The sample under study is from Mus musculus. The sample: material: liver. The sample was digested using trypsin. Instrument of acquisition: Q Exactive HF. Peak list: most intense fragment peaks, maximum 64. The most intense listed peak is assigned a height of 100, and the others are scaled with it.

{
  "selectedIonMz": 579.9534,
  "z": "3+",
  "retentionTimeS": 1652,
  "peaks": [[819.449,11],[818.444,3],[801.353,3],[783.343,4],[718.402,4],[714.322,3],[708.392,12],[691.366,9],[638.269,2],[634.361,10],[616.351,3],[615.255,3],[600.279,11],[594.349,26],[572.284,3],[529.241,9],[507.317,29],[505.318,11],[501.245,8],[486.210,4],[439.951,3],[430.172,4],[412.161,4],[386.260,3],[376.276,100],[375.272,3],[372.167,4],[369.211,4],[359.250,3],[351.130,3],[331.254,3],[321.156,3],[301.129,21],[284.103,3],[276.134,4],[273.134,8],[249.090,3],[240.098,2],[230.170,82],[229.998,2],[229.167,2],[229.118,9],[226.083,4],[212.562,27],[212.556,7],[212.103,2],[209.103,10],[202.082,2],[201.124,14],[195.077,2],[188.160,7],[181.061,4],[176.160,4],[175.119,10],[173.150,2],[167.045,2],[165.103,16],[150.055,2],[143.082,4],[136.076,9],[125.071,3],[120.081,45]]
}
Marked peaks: 136.076 imm(Y); 201.124 a2; 202.082 int. GGS; 229.118 b2; 230.170 tag ion; 359.250 y1-NH3; 372.167 int. YHA; 376.276 y1; 412.161 int. EYH-H2O; 430.172 int. EYH; 501.245 a4; 507.317 y2; 529.241 b4; 572.284 a5; 594.349 y3; 600.279 b5; 691.366 y4-NH3; 708.392 y4; 714.322 b7; 783.343 b8-H2O; 801.353 b8; 818.444 y5-H2O
Match: VEYHAGGSTQNSMK[TMT6plex] (99%)
Molecular formula: C70[13C]4H117N20[15N]O25S
Precursor error: +1.7 ppm
Matched intensity: 57%
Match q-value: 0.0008
Protein match: Adenosine kinase (Adk, P55264)
Location: 74-87
Protein's organism: Mus musculus
Observed mass: 1736.838 Da